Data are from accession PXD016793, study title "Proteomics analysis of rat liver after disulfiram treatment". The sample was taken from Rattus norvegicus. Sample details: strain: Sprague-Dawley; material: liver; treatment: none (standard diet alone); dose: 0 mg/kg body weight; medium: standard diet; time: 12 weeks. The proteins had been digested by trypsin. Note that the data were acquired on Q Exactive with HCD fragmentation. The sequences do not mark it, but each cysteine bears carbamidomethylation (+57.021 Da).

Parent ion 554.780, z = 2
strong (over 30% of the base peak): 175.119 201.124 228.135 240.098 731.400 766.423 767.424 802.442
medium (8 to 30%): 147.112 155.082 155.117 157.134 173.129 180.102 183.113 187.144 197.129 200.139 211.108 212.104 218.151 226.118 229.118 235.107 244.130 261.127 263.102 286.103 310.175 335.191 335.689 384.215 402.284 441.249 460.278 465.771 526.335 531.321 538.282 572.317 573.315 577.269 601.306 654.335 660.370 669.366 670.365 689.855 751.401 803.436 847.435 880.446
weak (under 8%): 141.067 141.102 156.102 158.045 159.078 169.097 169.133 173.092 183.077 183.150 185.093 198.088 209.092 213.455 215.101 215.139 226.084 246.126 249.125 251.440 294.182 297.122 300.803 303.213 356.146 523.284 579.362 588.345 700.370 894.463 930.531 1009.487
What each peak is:
147.112 y1 +K
218.151 y2 +A
460.278 y4 +LE
588.345 y5 +Q
751.401 y6 +Y
880.446 y7 +E
229.118 b2 +DL
200.139 y2-18
211.108 b2-18
201.124 a2
Interpretation: DLEYQLEAK
Probability correct: 0.99
Chemical formula: C49H77N11O18
Share of listed intensity explained: 19%
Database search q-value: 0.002
Taxon: Rattus norvegicus
Order not shown by the fragments: D1-L2, L6-E7